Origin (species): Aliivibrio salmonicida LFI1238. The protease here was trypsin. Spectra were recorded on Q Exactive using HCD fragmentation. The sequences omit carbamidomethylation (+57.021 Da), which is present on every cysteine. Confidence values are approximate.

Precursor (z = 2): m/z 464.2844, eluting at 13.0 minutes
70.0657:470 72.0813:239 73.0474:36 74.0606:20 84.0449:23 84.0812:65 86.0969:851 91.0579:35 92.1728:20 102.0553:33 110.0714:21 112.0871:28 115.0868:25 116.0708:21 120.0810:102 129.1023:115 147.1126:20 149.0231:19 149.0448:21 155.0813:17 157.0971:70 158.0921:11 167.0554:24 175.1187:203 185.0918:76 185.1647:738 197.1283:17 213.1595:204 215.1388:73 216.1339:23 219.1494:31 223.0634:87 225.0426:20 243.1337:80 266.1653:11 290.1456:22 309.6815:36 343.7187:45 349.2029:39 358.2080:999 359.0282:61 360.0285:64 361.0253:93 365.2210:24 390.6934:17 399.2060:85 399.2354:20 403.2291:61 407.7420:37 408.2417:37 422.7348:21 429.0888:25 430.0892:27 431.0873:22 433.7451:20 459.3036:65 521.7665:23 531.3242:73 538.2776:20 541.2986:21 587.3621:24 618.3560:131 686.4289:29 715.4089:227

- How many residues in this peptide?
  8 residues long.

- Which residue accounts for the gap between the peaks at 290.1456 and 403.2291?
  Gap of 113.0835 observed, consistent with residue mass 113.0841 for leucine or isoleucine (L/I).

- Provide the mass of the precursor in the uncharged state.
  Neutral mass: 926.554 Da; formula: (m/z − 1.00728) × 2.

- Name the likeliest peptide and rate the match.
  IVPSKLDR [99%]

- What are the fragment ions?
  175.1187 is y1 | 290.1456 is y2 | 403.2291 is y3 | 531.3242 is y4 | 266.1653 is y4++ | 618.3560 is y5 | 309.6815 is y5++ | 715.4089 is y6 | 358.2080 is y6++ | 407.7420 is y7++ | 213.1595 is b2 | 158.0921 is y1-NH3 | 349.2029 is y6-H2O++ | 185.1647 is a2 | 157.0971 is internal-PS-CO | 185.0918 is internal-PS | 197.1283 is internal-VP | 216.1339 is internal-SK | 541.2986 is internal-PSKLD | 70.0657 is imm(P) | 72.0813 is imm(V) | 84.0812 is imm(K-NH3) | 86.0969 is imm(L/I) | 112.0871 is imm(R-NH3) | 408.2417 is y7++ M+1

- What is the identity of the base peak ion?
  Ion y6++ is the peak at m/z 358.2080: the last 6 residues (PSKLDR), charge 2+.

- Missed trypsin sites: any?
  Total missed: 1 (after K5).

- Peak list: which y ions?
  y1, y2, y3, y4, y5, y6 and y7.